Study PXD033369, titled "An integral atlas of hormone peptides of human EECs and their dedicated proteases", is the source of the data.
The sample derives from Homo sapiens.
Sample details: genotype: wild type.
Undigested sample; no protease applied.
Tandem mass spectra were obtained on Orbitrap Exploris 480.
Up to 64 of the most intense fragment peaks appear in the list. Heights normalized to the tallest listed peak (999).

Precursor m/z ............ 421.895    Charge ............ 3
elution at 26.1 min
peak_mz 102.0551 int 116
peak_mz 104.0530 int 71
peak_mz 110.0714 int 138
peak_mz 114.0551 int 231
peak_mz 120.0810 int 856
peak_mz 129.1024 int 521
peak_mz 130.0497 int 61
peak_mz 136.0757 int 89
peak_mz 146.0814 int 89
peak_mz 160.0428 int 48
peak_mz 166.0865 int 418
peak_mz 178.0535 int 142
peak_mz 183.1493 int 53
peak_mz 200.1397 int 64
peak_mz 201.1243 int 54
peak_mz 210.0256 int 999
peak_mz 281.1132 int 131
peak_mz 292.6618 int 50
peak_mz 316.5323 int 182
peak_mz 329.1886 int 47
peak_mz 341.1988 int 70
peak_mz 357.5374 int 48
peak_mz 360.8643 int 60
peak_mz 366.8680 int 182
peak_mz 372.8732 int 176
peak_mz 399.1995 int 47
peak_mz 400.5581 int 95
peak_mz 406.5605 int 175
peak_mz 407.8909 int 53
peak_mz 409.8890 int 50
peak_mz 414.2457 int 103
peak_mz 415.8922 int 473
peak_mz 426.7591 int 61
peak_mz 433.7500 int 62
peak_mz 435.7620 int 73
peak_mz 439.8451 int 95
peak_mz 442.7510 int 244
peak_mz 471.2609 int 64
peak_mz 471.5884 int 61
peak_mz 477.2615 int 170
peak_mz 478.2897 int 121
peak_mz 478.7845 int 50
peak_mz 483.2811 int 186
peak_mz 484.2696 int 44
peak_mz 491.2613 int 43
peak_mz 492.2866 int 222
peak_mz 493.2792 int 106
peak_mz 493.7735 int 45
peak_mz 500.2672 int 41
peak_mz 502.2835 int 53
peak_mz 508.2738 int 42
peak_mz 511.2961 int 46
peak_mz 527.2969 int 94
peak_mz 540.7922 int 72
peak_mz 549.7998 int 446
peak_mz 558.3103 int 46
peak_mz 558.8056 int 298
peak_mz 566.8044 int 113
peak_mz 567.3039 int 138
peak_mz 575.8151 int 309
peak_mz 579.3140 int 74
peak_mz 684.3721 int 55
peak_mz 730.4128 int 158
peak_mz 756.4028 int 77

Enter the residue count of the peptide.
It contains 11 residues.

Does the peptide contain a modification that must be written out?
Reportable modification: yes; acetylation on the N-terminus.

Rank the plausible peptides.
[+42.0106]-AERKGTAKVDF, 99%

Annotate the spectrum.
120.0810 imm(F); 415.8922 precursor-H2O(3+); 549.7998 b10(2+); 166.0865 y1; 575.8151 y10(2+); 442.7510 b8(2+); 114.0551 b1; 492.2866 b9(2+); 483.2811 b9-H2O(2+); 567.3039 y10-NH3(2+); 281.1132 y2; 102.0551 imm(E); 566.8044 y10-H2O(2+); 414.2457 ERK internal; 527.2969 b4; 756.4028 b7; 579.3140 y5; 540.7922 b10-H2O(2+); 341.1988 y9(3+); 200.1397 AK internal; 433.7500 b8-H2O(2+); 502.2835 y9-H2O(2+); 292.6618 b5(2+); 399.1995 b3; 511.2961 y9(2+); 508.2738 y4